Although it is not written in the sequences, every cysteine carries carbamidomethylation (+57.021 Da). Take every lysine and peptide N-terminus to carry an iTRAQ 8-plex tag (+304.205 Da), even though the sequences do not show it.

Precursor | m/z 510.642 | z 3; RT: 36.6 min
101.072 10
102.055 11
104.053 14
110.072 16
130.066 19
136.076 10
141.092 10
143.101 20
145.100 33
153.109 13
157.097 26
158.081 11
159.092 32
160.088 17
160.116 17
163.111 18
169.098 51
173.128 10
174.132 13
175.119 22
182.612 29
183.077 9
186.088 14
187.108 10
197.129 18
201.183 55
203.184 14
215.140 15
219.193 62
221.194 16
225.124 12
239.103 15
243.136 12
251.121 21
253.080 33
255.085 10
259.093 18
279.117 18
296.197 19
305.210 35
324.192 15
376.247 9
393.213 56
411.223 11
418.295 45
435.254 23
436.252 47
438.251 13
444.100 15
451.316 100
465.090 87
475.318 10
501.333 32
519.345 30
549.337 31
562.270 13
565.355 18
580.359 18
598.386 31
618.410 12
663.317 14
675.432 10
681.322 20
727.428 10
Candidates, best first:
  ITVGQEFK	99%
Modifications: only the fixed ones
Formula: C56[13C]14H116N16[15N]2O19
Explained intensity: 22%
Bond coverage: 7 of 7
Protein's organism: Penaeus vannamei
Neutral mass: 1528.904 Da
What each peak is:
101.072,imm Q
102.055,imm E
305.210,cleaved tag
418.295,b_1
451.316,y_1
501.333,b_2-H2O
519.345,b_2
598.386,y_2
618.410,b_3
675.432,b_4
727.428,y_3

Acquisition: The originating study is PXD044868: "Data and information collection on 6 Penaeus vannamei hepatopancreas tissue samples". Species sampled: Penaeus vannamei. Shrimp (Penaeus vannamei) were injected with dsRNA against interferon regulatory factor (PvIRF) or control EGFP dsRNA, then infected with white spot syndrome virus 12 h later. Hepatopancreas was collected 12 h after infection, pooled into three subgroups per group, and profiled by iTRAQ quantitative proteomics. Sample conditions: material: hepatopancreas; treatment: white spot syndrome virus infection; time: 12 h post infection. Cleavage enzyme: trypsin. Recorded on Q Exactive HF.